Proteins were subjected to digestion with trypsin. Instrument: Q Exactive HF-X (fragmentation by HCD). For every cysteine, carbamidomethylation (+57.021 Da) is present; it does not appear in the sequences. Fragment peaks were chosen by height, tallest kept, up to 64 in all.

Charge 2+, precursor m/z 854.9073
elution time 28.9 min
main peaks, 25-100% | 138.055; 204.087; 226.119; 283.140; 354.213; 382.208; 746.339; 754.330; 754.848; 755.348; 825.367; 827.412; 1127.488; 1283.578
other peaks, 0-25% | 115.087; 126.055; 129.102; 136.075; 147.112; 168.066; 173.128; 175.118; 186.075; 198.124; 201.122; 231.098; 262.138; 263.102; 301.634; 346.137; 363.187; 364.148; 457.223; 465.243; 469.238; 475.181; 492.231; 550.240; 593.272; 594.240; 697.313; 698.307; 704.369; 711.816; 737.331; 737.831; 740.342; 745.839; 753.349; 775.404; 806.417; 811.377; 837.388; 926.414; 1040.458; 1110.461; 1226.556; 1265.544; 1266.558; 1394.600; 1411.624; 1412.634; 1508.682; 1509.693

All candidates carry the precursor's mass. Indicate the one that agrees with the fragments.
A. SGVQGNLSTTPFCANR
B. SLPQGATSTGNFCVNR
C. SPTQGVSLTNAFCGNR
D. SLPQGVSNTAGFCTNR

D, namely SLPQGVSNTAGFCTNR. Ion matches (b and y): 2 for A, 8 for B, 2 for C and 14 for D.

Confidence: 0.99
Identified fragments: a2 (173.128), y1 (175.118), internal PQ-CO (198.124), b2 (201.122), internal PQ (226.119), internal PQG (283.140), internal PQGV (382.208), b5-H2O (465.243), internal PQGVS (469.238), y4 (550.240), y5 (697.313), y14-H2O²⁺ (745.839), y14-NH3²⁺ (746.339), y6 (754.330), y14²⁺ (754.848), y14²⁺+i (755.348), y7 (825.367), y8 (926.414), y9 (1040.458), y10-NH3 (1110.461), y10 (1127.488), y11 (1226.556), y12-NH3 (1266.558), y12 (1283.578), y13-NH3 (1394.600), y13 (1411.624), y13+i (1412.634), y14 (1508.682), y14+i (1509.693)